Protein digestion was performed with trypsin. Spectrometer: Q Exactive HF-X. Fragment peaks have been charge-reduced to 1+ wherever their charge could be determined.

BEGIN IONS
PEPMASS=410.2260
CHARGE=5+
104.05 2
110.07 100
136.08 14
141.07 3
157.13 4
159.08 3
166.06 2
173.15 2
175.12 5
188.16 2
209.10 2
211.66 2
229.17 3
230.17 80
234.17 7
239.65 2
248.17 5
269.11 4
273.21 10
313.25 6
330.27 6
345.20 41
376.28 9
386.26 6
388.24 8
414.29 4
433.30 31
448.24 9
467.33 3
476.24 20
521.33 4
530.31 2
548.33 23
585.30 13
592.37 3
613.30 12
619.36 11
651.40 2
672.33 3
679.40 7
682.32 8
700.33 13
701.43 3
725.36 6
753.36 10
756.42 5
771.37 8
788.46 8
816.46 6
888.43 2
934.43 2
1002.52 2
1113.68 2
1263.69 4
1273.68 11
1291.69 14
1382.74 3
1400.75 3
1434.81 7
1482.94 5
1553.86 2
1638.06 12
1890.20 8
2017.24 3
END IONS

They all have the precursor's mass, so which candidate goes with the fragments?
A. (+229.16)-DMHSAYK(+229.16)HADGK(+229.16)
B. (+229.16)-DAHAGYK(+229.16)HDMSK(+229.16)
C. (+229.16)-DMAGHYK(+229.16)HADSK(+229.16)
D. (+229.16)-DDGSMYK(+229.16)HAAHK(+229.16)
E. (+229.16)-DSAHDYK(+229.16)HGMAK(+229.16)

The answer is (+229.16)-DMHSAYK(+229.16)HADGK(+229.16), option A. Matched b and y ions per candidate: 14 for A, 2 for B, 3 for C, 2 for D and 2 for E.

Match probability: 0.99
Ion assignments:
* 104.05 = imm(M)
* 110.07 = imm(H)
* 136.08 = imm(Y)
* 141.07 = internal-SA-H2O
* 159.08 = internal-SA
* 209.10 = internal-HA
* 230.17 = intact tag
* 269.11 = internal-MH
* 345.20 = b1
* 376.28 = y1
* 433.30 = y2
* 448.24 = a2
* 476.24 = b2
* 521.33 = internal-YK(+229.16)
* 530.31 = y3-H2O
* 548.33 = y3
* 585.30 = a3
* 592.37 = internal-AYK(+229.16)
* 613.30 = b3
* 619.36 = y4
* 672.33 = a4
* 679.40 = internal-SAYK(+229.16)
* 682.32 = b4-H2O
* 700.33 = b4
* 753.36 = b5-H2O
* 756.42 = y5
* 771.37 = b5
* 934.43 = b6
* 1113.68 = y6
* 1263.69 = a7
* 1273.68 = b7-H2O
* 1291.69 = b7
* 1434.81 = y9
* 1553.86 = y10-H2O